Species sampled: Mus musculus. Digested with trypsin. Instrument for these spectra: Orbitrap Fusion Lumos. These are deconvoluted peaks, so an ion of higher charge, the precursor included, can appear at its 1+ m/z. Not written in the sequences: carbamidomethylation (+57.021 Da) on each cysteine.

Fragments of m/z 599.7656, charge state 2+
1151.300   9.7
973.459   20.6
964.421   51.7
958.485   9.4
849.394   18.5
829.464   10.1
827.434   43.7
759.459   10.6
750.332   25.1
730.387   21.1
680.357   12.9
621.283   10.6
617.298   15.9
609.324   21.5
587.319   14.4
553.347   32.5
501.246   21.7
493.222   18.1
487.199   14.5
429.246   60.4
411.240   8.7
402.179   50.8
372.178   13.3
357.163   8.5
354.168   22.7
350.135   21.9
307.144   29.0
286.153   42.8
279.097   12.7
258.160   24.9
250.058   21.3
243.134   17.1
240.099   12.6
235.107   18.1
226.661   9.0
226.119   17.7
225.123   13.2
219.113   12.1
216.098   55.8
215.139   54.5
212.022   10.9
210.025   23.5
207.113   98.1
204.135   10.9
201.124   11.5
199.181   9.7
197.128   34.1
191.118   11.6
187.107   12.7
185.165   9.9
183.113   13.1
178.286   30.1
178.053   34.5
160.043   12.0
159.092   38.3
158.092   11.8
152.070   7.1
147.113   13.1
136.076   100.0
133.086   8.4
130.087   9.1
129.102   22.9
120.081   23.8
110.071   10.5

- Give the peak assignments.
  - y1+ +K, 147.113
- y2+ +C, 307.144
- y3+ +W, 493.222
- y4+ +Q, 621.283
- y5+ +E, 750.332
- y6+ +V, 849.394
- y7+ +D, 964.421
- b2+ +AY, 235.107
- b3+ +D, 350.135
- y1-H2O+, 129.102
- y1-NH3+, 130.087
- a2+, 207.113
- Imm-Y, 136.076
- Imm-W, 159.092

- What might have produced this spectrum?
  AYDVEQWCK
Assignment confidence: 99%

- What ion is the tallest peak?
  The ion Imm-Y accounts for m/z 136.076: the immonium ion of tyrosine.

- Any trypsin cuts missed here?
  No, none.